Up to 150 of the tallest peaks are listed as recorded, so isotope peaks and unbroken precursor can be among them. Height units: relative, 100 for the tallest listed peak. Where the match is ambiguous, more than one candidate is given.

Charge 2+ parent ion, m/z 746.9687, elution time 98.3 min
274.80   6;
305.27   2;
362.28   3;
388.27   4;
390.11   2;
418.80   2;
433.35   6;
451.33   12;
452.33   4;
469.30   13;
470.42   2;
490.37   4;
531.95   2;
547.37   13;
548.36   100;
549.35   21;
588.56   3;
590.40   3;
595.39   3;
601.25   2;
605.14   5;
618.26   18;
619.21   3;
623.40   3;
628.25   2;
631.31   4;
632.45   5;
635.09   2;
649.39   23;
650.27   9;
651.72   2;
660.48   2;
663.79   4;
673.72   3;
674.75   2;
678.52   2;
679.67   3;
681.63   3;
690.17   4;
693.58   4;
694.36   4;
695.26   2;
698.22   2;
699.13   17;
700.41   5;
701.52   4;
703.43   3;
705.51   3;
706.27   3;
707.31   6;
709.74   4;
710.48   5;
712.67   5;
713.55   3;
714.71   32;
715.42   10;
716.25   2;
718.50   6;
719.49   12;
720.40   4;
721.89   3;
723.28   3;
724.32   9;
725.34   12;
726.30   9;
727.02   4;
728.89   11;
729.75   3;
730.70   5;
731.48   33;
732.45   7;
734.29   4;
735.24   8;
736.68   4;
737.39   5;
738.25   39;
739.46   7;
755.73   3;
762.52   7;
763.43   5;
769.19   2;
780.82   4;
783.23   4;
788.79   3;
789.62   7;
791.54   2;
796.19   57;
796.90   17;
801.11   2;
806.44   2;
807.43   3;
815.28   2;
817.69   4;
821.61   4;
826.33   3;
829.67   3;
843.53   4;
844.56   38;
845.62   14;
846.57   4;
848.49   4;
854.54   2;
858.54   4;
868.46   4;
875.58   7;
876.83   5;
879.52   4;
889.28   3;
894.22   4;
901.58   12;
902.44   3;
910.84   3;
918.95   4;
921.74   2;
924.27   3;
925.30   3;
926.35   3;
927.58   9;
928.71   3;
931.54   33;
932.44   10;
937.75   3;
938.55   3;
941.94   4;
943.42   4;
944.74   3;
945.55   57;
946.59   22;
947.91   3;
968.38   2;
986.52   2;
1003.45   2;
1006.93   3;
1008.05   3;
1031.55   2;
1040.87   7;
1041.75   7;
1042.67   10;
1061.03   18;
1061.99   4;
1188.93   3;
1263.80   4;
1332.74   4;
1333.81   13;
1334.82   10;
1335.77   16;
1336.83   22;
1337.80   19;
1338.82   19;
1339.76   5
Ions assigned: 362.28 -> b1, 451.33 -> y1, 452.33 -> y1 M+1, 490.37 -> b3, 547.37 -> b4, 548.36 -> y2, 549.35 -> y2 M+1, 618.26 -> b5, 619.21 -> b5 M+1, 649.39 -> y3, 650.27 -> y3 M+1, 731.48 -> b6, 732.45 -> b6 M+1, 738.25 -> precursor-H2O++, 762.52 -> y4, 844.56 -> b7, 845.62 -> b7 M+1, 858.54 -> y5-NH3, 875.58 -> y5, 927.58 -> b8-H2O, 945.55 -> b8, 946.59 -> y6, 1042.67 -> b9 or y8-H2O
Best candidate: [TMTpro]-GAGGALLTPK[TMTpro]
Reliability: confident
Other candidates: none found
Modified residues: a TMTpro tag on the N-terminus and a TMTpro tag on K10
Share of listed intensity explained: 38%
Bonds covered: 8 of 9
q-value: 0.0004
Protein: Zinc finger protein 687 (ZNF687, Q8N1G0)
Position in protein: 893-902
Observed mass: 1491.923 Da
Order not fixed by the main ion series: A2-G3

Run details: Organism of origin: Homo sapiens. Recorded for this sample: strain: HEK293A; material: cells; extract: streptavidin pulldown of biotinylated proteins; multiplexed conditions: Galphaq(Q209L)-TurboID, Galphaq(wild type)-TurboID, TurboID-CaaX control. Cleavage enzyme: trypsin. Mass spectrometer: Orbitrap Fusion. Fragmentation method: CID. Low-resolution MS/MS; allow 0.5 m/z on fragment masses.